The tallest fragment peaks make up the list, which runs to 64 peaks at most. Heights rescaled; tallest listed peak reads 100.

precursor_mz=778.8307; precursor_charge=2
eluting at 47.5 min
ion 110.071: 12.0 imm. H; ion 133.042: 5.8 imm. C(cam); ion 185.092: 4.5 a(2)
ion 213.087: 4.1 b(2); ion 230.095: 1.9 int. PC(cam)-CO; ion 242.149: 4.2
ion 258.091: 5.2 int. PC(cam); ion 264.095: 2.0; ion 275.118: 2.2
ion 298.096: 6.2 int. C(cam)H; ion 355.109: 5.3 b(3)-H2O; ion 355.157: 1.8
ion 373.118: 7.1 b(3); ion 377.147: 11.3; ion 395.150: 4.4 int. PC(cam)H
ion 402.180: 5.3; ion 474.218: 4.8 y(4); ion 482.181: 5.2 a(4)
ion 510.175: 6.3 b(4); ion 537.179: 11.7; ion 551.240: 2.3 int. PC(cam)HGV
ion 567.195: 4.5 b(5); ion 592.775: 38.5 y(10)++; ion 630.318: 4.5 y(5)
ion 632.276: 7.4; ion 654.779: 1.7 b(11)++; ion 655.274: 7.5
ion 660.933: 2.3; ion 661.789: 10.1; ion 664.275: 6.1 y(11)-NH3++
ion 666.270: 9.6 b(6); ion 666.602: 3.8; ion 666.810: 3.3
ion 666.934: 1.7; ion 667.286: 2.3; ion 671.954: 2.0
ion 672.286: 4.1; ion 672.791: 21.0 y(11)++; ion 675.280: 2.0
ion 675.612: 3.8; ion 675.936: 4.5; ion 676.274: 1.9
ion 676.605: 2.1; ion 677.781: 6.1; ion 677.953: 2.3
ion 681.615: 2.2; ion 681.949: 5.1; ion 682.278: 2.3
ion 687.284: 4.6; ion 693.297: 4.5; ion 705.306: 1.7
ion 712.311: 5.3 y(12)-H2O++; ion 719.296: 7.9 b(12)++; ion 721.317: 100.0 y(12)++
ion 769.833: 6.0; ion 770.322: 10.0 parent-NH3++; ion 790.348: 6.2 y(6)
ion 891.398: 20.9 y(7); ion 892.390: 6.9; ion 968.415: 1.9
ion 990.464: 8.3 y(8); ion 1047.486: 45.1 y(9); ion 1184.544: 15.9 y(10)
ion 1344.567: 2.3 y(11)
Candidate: DPC(cam)HGVTC(cam)RPQET
Match confidence: secure, 99%
Modifications: carbamidomethylation on C3 and carbamidomethylation on C8
Chemical formula: C61H97N21O23S2
Monoisotopic mass: 1555.6508 Da
Protein: IgGFc-binding protein (FCGBP, Q9Y6R7)
Precursor neutral mass: 1555.647 Da
Order taken from the database: P10-Q11

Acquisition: Derived from Homo sapiens. Conditions of this sample: material: colorectal tissue, microdissected cells (FFPE); clinical group: normal mucosa. Fragmentation was done with HCD.